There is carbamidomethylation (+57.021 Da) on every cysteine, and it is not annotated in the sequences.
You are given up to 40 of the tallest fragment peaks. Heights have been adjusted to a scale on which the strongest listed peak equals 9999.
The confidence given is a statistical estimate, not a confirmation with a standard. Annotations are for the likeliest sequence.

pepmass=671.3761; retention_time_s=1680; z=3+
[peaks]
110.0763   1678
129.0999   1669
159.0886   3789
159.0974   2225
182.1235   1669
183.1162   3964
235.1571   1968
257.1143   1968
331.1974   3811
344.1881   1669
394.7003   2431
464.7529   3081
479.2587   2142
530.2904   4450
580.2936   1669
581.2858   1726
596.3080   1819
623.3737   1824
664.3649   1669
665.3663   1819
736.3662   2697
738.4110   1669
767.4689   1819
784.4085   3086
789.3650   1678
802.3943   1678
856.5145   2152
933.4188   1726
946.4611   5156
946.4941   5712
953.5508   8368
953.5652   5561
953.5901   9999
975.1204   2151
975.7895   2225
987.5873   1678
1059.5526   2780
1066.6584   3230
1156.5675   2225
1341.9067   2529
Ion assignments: y3+ 331.20; y8+ 856.51; y9+ 953.57; y10+ 1066.66; b4+ 479.26; b6++ 344.19; b7++ 394.70; b9+ 946.46; b10+ 1059.55; b10++ 530.29; y7-H2O+ 767.47; p-H2O+++ 665.37; internal PAVLEI 623.37
Matches:
  HLIDAHTSALPAVLEIPSK (fairly high)
Intensity explained: 34%; Cleavages seen: 7 of 18; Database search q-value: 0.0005; Organism: Opisthorchis viverrini; Residues the ladder does not order: H1-D4, A5-H6, S8-A9, A12-I16, P17-K19

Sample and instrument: Taxonomy: Opisthorchis viverrini. Conditions of this sample: material: extracellular vesicles pelleting at 15,000 g (microvesicles); extract: EV cargo (luminal) proteins. Proteins were digested with trypsin. Instrument | TripleTOF 6600.